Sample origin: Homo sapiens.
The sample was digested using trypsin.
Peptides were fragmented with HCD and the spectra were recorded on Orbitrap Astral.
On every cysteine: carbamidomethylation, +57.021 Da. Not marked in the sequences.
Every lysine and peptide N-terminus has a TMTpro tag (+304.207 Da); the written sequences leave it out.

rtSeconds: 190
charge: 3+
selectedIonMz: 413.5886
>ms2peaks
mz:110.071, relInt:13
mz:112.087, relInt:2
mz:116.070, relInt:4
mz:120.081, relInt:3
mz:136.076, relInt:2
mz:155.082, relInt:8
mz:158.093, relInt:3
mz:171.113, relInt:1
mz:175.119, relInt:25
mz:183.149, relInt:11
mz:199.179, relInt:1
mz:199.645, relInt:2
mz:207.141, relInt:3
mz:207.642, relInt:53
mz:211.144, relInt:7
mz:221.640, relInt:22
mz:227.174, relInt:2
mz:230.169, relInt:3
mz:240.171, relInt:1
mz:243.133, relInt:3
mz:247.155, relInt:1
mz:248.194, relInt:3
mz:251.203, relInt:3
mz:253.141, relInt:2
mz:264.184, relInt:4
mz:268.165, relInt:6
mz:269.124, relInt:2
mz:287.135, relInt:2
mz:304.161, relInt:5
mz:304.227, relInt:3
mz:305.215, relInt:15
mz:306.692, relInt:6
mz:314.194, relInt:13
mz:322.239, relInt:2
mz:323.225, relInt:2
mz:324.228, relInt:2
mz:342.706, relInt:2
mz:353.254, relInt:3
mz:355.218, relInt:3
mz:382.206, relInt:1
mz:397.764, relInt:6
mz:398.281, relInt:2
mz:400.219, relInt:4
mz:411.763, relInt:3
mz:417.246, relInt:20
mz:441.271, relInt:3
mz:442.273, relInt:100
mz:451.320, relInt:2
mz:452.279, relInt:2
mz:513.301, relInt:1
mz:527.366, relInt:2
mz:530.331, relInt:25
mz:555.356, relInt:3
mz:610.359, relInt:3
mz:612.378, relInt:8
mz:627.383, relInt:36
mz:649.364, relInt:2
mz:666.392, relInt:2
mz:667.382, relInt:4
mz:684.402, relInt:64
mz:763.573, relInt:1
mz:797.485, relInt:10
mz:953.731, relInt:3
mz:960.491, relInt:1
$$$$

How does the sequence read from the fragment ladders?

With a charge of 3+, the precursor at m/z 413.5886 amounts to 1237.744 Da as a neutral molecule.

y series, C-terminal end first, starting from the mass of water plus a proton (19.018):
y1 175.119: +156.101 = R
y2 304.161: +129.042 = E
y3 417.246: +113.085 = L/I
y4 530.331: +113.085 = L/I
y5 627.383: +97.052 = P
y6 684.402: +57.019 = G
y7 797.485: +113.083 = L/I
From the last y ion to the whole peptide (MH+): 441.27 = H with the terminal +304.21

b series, reading in from the N-terminus, initial value a proton (1.007):
b1 442.273: +441.266 = H with the terminal +304.21
b2 555.356: +113.083 = L/I
b3 612.378: +57.022 = G

So the match is HIGPLLER, and its mass works out to 1237.747 Da. Caveat: nothing in these steps tells L from I.

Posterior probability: 99%
Labelled peaks: 175.119 y1, 304.161 y2, 417.246 y3, 530.331 y4, 627.383 y5, 314.194 y5++, 684.402 y6, 342.706 y6++, 797.485 y7, 442.273 b1, 221.640 b1++, 555.356 b2, 612.378 b3, 306.692 b3++, 355.218 b4++, 411.763 b5++, 158.093 y1-NH3, 287.135 y2-NH3, 400.219 y3-NH3, 513.301 y4-NH3, 610.359 y5-NH3, 666.392 y6-H2O, 667.382 y6-NH3, 527.366 a2, 155.082 internal GP, 171.113 internal IG, 183.149 internal PL-CO, 199.179 internal LL-CO, 211.144 internal PL, 227.174 internal LL, 243.133 internal LE, 268.165 internal IGP, 324.228 internal PLL, 110.071 H immonium, 112.087 R-NH3 immonium, 305.215 tag ion